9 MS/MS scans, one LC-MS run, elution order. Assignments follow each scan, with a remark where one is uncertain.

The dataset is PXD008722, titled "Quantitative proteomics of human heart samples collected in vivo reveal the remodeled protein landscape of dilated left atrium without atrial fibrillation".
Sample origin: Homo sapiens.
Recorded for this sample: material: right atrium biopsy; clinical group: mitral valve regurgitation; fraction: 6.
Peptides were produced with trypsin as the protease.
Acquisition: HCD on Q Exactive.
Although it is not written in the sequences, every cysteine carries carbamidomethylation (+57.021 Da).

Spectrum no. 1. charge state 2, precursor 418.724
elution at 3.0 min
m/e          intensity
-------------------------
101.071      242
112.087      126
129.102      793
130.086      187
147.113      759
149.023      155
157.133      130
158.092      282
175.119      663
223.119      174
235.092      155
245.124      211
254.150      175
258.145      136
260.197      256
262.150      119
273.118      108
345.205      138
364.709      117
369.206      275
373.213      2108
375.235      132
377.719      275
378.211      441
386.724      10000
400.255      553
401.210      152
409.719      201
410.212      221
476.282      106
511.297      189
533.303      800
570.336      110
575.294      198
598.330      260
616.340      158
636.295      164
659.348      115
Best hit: M(ox)RGTISR (confidence 0.90)
Peak identities:
  112.087 immonium R-17
  158.092 y1-17
  175.119 y1
  245.124 y2-17
  262.150 y2
  345.205 y6^2
  375.235 y3
  386.724 precursor-64^2
  409.719 precursor-18^2
  410.212 precursor-17^2
  476.282 y4
  511.297 b5-64
  533.303 y5
  575.294 b5
  598.330 b6-64

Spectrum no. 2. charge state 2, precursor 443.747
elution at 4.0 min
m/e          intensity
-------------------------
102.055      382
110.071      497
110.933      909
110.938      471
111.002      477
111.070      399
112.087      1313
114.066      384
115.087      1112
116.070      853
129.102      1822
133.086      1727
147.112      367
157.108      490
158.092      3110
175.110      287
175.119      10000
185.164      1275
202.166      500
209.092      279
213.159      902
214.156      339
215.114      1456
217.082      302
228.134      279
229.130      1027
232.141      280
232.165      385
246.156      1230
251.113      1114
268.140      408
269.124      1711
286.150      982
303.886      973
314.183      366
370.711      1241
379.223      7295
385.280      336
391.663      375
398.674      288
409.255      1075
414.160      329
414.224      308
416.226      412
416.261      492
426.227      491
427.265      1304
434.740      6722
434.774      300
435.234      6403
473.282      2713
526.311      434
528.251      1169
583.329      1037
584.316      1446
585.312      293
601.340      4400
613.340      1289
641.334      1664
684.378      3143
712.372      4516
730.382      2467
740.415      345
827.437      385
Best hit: ERQGGLAR (confidence 0.99)
Peak identities:
  102.055 a1
  112.087 immonium R-17
  157.108 y1-18
  158.092 y1-17
  175.119 y1
  228.134 internal GGL
  229.130 y2-17
  246.156 y2
  268.140 b2-18
  269.124 b2-17
  286.150 b2
  370.711 y7-17^2
  379.223 y7^2
  416.261 y4
  434.740 precursor-18^2
  435.234 precursor-17^2
  473.282 y5
  528.251 b5
  584.316 y6-17
  601.340 y6
  613.340 a6
  641.334 b6
  684.378 a7
  712.372 b7
  740.415 y7-17

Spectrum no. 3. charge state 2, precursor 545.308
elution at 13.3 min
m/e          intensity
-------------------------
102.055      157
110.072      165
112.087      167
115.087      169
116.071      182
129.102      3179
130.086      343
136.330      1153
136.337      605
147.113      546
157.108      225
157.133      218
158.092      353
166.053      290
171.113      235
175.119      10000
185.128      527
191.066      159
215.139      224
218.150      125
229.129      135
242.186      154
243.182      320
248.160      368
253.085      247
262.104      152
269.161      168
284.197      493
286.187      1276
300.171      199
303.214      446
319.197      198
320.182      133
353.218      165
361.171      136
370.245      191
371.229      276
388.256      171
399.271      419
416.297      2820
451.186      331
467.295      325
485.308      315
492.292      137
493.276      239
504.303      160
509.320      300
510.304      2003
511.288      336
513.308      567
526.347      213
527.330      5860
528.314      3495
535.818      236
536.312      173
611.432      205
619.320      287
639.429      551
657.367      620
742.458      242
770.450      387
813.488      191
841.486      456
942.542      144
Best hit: none found
Part of the spectrum fits: RTAAVSAIATK/2 at m/z 544.82, with y1 147.113, y2 248.160, y3 319.197, b7 657.367, b8 770.450, b9 841.486, b10 942.542

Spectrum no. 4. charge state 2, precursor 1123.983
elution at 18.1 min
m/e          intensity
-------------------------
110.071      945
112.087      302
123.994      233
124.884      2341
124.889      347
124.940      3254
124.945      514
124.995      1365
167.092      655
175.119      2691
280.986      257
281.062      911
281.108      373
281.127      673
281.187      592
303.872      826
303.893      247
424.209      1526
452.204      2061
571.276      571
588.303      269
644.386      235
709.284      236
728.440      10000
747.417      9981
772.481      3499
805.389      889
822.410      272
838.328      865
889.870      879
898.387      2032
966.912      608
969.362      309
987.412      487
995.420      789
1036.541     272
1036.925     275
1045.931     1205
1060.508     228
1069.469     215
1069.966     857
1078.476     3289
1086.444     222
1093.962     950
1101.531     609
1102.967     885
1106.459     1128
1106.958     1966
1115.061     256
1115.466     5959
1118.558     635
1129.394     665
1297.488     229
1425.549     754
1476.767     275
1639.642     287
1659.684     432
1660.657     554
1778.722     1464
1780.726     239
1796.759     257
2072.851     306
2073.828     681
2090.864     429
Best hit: AWGHPCEMCPAQPHPCRR (confidence 0.99)
Peak identities:
  110.071 immonium H
  112.087 immonium R-17
  175.119 y1
  424.209 a4
  452.204 b4
  571.276 y4-17
  588.303 y4
  709.284 b6
  805.389 y6-17
  822.410 y6
  838.328 b7
  889.870 y14-17^2
  898.387 y14^2
  966.912 y15^2
  969.362 b8
  995.420 y16^2
  1036.925 b17^2
  1101.531 y9-17
  1115.466 precursor-17^2
  1118.558 y9
  1129.394 b9
  1297.488 b11
  1425.549 b12
  1659.684 b14
  1778.722 y14-17
  2072.851 b17

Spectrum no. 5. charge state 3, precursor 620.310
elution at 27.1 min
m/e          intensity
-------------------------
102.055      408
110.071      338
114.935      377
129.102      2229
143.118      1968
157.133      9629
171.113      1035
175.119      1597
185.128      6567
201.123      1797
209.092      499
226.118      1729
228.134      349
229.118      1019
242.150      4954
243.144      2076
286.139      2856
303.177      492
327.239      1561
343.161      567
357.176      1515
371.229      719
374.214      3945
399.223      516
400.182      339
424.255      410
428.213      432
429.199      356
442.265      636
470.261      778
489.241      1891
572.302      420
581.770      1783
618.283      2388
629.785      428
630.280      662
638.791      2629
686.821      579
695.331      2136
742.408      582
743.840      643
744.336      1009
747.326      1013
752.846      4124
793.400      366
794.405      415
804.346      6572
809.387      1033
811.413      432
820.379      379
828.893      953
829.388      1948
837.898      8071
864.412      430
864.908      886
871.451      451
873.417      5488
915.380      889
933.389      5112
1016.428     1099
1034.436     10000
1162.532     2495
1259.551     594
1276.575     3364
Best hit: LAGLDINKTEGEEDAQR (confidence 0.99)
Peak identities:
  102.055 immonium E
  143.118 internal GL-28
  157.133 a2
  171.113 internal GL
  175.119 y1
  185.128 b2
  201.123 internal LD-28
  228.134 internal IN
  229.118 internal LD
  242.150 b3
  243.144 internal NK
  286.139 internal GLD
  303.177 y2
  343.161 internal DIN
  357.176 internal AGLD
  374.214 y3
  399.223 internal GLDI
  442.265 a5
  470.261 b5
  489.241 y4
  581.770 y10^2
  618.283 y5
  629.785 y11-18^2
  630.280 y11-17^2
  638.791 y11^2
  686.821 y12-17^2
  695.331 y12^2
  743.840 y13-18^2
  744.336 y13-17^2
  747.326 y6
  752.846 y13^2
  804.346 y7
  809.387 y14^2
  828.893 y15-18^2
  829.388 y15-17^2
  837.898 y15^2
  864.412 y16-18^2
  864.908 y16-17^2
  873.417 y16^2
  915.380 y8-18
  933.389 y8
  1016.428 y9-18
  1034.436 y9
  1162.532 y10
  1259.551 y11-17
  1276.575 y11

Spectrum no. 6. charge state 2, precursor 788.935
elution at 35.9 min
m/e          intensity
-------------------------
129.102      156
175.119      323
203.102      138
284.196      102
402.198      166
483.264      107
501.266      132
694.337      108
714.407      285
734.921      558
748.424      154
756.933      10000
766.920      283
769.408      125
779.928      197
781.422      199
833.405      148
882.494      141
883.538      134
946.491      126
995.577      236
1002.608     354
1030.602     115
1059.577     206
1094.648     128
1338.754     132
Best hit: TTAQVLIRFPM(ox)QR (confidence 0.90)
Peak identities:
  175.119 y1
  203.102 b2
  402.198 b4
  483.264 y4-64
  501.266 b5
  694.337 y5
  756.933 precursor-64^2
  779.928 precursor-18^2
  833.405 y6-17
  883.538 b8
  946.491 y7-17
  1002.608 a9
  1030.602 b9
  1059.577 y8-17
  1338.754 b12-64

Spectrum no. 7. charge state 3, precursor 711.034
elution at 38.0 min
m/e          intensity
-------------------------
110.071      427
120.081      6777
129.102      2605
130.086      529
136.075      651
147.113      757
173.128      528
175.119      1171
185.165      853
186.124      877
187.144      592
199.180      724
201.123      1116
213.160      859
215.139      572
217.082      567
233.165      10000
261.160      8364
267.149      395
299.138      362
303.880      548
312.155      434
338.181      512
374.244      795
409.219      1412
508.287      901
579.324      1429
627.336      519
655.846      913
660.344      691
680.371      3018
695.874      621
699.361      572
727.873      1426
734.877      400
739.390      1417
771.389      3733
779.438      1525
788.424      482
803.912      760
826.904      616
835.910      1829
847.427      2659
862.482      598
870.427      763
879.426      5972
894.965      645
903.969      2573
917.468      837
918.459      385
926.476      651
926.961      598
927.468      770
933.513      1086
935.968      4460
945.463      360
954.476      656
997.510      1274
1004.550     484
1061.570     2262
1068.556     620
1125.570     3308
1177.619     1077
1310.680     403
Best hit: FLLSESGSGKGAAM(ox)VTAVAYR (confidence 0.99)
Peak identities:
  120.081 immonium F
  136.075 immonium Y
  173.128 internal LS-28
  175.119 y1
  186.124 internal GK
  201.123 internal LS
  217.082 internal SE
  233.165 a2
  261.160 b2
  338.181 y2
  374.244 b3
  409.219 y3
  508.287 y4
  579.324 y5
  627.336 y12^2
  655.846 y13^2
  680.371 y6
  695.874 y15-64^2
  699.361 y14^2
  727.873 y15^2
  739.390 y16-64^2
  771.389 y16^2
  779.438 y7
  803.912 y17-64^2
  826.904 y17-18^2
  835.910 y17^2
  847.427 y18-64^2
  862.482 y8-64
  870.427 y18-18^2
  879.426 y18^2
  903.969 y19-64^2
  926.476 y8
  926.961 y19-18^2
  927.468 y19-18^2 M+1
  933.513 y9-64
  935.968 y19^2
  997.510 y9
  1004.550 y10-64
  1061.570 y11-64
  1068.556 y10
  1125.570 y11
  1310.680 y13

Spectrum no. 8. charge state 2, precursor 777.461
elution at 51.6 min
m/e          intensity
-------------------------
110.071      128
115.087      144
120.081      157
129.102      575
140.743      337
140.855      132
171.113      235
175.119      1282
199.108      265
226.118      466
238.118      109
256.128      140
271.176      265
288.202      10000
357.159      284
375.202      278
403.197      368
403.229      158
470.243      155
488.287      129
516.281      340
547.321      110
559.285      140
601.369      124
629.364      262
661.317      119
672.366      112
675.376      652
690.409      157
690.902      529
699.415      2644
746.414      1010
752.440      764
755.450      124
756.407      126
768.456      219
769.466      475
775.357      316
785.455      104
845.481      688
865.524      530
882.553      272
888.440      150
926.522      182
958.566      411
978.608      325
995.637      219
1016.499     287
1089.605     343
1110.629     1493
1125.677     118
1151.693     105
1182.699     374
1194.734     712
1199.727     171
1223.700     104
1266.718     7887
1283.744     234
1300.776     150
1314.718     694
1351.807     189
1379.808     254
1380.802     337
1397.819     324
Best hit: GVPTGFILPIRDIR (confidence 0.99)
Peak identities:
  120.081 immonium F
  129.102 a2
  171.113 internal PT-28
  175.119 y1
  199.108 internal PT
  238.118 internal PTG-18
  256.128 internal PTG
  271.176 y2-17
  288.202 y2
  403.197 internal PTGF
  403.229 y3
  516.281 internal PTGFI
  559.285 b6
  629.364 internal PTGFIL
  672.366 b7
  690.409 b13^2
  690.902 y12-17^2
  699.415 y12^2
  752.440 y6-17
  768.456 precursor-18^2
  769.466 y6
  785.455 b8
  865.524 y7-17
  882.553 y7
  978.608 y8-17
  995.637 y8
  1125.677 y9-17
  1151.693 b11
  1182.699 y10-17
  1199.727 y10
  1266.718 b12
  1283.744 y11-17
  1300.776 y11
  1351.807 a13
  1379.808 b13
  1380.802 y12-17
  1397.819 y12

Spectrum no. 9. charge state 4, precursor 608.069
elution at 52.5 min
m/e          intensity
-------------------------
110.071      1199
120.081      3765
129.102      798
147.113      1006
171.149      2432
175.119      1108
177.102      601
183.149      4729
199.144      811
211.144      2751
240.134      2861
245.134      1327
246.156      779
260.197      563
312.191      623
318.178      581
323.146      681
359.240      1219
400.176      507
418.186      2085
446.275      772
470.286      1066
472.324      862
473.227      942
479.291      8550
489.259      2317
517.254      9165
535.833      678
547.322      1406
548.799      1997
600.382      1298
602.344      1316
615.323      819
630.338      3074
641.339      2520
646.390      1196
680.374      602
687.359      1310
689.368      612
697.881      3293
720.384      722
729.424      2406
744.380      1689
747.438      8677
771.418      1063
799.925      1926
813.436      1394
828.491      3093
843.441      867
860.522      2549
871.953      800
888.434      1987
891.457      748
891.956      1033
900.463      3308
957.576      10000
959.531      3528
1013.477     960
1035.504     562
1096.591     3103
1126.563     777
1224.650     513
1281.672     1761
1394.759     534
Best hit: RCTVIGGSGFLGQHMVEQLLAR (confidence 0.99)
Peak identities:
  110.071 immonium H
  120.081 immonium F
  175.119 y1
  246.156 y2
  318.178 internal GFL
  323.146 internal GQH
  359.240 y3
  400.176 b3-18
  418.186 b3
  472.324 y4
  489.259 a4
  517.254 b4
  548.799 y9^2
  600.382 y5
  602.344 a5
  630.338 b5
  641.339 y11^2
  687.359 b6
  689.368 y12-17^2
  697.881 y12^2
  729.424 y6
  744.380 b7
  771.418 y13^2
  799.925 y14^2
  828.491 y7
  843.441 y15^2
  871.953 y16^2
  888.434 b9
  891.457 y17-18^2
  891.956 y17-17^2
  900.463 y17^2
  959.531 y8
  1035.504 b10
  1096.591 y9
  1224.650 y10
  1281.672 y11
  1394.759 y12